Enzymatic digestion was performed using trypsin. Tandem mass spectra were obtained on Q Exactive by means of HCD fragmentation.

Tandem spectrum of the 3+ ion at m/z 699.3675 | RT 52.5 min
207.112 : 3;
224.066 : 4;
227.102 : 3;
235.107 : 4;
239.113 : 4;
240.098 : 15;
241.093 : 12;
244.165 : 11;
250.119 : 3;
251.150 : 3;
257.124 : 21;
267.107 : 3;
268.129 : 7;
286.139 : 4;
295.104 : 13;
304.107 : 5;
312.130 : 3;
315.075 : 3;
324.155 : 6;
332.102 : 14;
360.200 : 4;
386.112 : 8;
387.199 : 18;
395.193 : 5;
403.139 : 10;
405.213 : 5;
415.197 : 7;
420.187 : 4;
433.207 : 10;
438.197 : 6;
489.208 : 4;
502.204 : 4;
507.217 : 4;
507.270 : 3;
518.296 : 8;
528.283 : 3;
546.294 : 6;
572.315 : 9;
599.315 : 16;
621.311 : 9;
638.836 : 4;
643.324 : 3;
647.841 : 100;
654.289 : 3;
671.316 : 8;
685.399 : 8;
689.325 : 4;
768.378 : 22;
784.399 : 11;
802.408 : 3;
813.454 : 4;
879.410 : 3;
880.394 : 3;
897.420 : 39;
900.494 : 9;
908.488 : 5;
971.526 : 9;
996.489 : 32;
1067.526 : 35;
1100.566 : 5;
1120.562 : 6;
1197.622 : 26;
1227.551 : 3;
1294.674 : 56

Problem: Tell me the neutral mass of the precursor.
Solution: By the relation M = (m/z − 1.00728) × 3, M is 2095.081 Da.

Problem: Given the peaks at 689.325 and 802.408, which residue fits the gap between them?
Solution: The match is leucine or isoleucine (L/I): gap 113.083, residue mass 113.084.

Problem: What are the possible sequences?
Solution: QGAPTSFLPPEASQLK[Carbamidomethyl]PDR [probable]

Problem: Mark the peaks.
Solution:
207.11 → internal-SF-CO
227.10 → internal-PE
235.11 → internal-SF
239.11 → b3-H2O
240.10 → b3-NH3
257.12 → b3
268.13 → internal-PTS-H2O
286.14 → internal-PTS
324.16 → internal-PPE
387.20 → y3
395.19 → internal-PPEA
433.21 → internal-PTSF
438.20 → b5-NH3
546.29 → internal-PTSFL
572.32 → y4
599.32 → y10 2+
638.84 → y11-H2O 2+
647.84 → y11 2+
671.32 → b7-H2O
685.40 → y5
689.33 → b7
784.40 → b8-H2O
802.41 → b8
813.45 → y6
900.49 → y7
971.53 → y8
1100.57 → y9
1197.62 → y10
1294.67 → y11

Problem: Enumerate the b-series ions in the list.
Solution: b3, b7 and b8.

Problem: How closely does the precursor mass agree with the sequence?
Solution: With a calculated m/z of 699.3639, the error comes to +5.2 ppm.

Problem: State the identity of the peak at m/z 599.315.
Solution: The ion at m/z 599.315 is y10 2+, corresponding to the last 10 residues (PEASQLKPDR), charge 2+.

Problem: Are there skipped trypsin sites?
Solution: None were missed.